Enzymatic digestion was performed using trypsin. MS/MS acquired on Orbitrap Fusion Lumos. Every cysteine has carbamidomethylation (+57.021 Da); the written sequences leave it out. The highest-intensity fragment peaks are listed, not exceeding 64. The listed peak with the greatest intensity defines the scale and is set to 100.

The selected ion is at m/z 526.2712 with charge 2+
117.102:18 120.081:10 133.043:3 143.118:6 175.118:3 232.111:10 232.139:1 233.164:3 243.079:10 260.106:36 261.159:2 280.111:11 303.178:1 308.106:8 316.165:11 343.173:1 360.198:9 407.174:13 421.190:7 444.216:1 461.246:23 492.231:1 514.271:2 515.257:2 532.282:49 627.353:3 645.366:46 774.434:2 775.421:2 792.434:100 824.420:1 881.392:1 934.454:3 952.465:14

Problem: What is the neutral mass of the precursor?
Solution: 1050.528 Da = 2 × (m/z − 1.00728).

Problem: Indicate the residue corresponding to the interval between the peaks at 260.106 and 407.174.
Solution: The distance between the peaks is 147.068, which fits the residue mass of phenylalanine (F), 147.068.

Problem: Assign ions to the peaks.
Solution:
120.081 F immonium
133.043 C(cam) immonium
175.118 y1
232.111 a2
232.139 y2
233.164 internal FL-28
260.106 b2
261.159 internal FL
280.111 internal CF-28
303.178 y3
308.106 internal CF
343.173 y4-17
360.198 y4
407.174 b3
421.190 internal CFL
444.216 y5-17
461.246 y5
514.271 y6-18
515.257 y6-17
532.282 y6
627.353 y7-18
645.366 y7
792.434 y8
934.454 y9-18
952.465 y9

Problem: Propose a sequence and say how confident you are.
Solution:
1. VCFLATGAGR [0.99]

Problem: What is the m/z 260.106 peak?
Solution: The peak at m/z 260.106 is b2: the first 2 residues (VC), charge 1+.

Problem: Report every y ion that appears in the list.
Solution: y1, y2, y3, y4, y5, y6, y7, y8 and y9.

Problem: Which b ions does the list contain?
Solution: b2 and b3.

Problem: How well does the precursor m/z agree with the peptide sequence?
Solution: Using the theoretical m/z of 526.2713, one obtains an error of -0.2 ppm.